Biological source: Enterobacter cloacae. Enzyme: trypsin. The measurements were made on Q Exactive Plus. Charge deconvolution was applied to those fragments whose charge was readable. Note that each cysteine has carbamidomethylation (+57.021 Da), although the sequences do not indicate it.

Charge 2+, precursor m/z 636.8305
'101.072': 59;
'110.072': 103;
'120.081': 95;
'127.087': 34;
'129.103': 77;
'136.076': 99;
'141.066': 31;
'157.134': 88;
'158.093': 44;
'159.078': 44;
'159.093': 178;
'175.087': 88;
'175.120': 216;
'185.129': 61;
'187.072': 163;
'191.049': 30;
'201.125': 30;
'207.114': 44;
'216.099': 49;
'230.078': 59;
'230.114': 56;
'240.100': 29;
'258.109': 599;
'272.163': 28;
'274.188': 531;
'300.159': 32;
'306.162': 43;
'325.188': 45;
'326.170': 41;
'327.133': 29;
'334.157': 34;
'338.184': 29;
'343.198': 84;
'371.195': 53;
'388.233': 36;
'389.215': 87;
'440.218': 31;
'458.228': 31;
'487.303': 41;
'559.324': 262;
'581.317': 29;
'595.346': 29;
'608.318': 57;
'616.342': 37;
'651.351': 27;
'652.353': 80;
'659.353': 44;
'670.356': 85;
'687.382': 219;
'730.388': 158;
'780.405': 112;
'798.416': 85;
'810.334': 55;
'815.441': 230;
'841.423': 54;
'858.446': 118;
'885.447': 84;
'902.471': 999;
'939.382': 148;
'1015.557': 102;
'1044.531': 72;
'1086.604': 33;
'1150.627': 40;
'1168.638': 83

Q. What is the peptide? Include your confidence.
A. ADALSQQGLDVR
Confidence in the match: 0.99

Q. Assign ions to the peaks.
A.
175.12 → y1
274.19 → y2
389.22 → y3
559.32 → y5
687.38 → y6
815.44 → y7
902.47 → y8
1015.56 → y9
1086.60 → y10
187.07 → b2
258.11 → b3
371.20 → b4
458.23 → b5
158.09 → y1-NH3
670.36 → y6-NH3
798.42 → y7-NH3
885.45 → y8-NH3
240.10 → b3-H2O
440.22 → b5-H2O
159.08 → a2
230.11 → a3
343.20 → a4
157.13 → AL-CO internal
185.13 → AL internal
201.13 → LS internal
216.10 → SQ internal
272.16 → ALS internal
300.16 → DAL internal
101.07 → Imm-Q

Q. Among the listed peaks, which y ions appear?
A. y1, y2, y3, y5, y6, y7, y8, y9 and y10.

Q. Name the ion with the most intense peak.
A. Ion: y8. m/z: 902.471. Corresponds to the last 8 residues (SQQGLDVR), charge 1+.

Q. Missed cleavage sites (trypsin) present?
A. It has none.